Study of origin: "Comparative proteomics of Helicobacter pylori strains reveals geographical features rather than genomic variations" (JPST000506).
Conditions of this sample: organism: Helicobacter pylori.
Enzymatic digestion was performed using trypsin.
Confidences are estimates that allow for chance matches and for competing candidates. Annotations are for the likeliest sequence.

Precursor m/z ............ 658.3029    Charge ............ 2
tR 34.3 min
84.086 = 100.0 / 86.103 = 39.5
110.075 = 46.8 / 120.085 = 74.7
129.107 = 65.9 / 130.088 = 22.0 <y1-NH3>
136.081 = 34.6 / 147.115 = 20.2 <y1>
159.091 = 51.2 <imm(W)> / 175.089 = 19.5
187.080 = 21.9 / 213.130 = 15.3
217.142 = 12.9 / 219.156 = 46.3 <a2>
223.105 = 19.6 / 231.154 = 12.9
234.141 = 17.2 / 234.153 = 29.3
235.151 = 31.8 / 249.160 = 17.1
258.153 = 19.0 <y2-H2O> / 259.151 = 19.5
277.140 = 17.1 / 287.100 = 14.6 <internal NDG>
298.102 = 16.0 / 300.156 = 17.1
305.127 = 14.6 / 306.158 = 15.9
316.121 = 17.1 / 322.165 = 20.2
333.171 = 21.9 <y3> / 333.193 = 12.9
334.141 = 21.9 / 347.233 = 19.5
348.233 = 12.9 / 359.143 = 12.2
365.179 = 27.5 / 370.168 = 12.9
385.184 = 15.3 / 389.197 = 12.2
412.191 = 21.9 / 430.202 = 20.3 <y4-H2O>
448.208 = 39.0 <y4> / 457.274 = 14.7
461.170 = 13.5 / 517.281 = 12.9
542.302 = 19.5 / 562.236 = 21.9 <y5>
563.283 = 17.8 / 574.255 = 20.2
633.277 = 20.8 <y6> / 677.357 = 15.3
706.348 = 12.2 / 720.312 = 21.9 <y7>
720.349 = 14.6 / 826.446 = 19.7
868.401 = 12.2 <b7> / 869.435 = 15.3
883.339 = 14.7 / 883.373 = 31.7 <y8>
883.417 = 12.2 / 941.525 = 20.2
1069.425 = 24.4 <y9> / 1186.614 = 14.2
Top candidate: VFWYSANDGEK, very strong
PTMs: none; Intensity explained: 26%; Bond coverage: 8 of 10; Protein match: Phosphoethanolamine transferase EptA (eptA, O24867); Measured neutral mass: 1314.591 Da; Order not fixed by the main ion series: V1-F2, G9-E10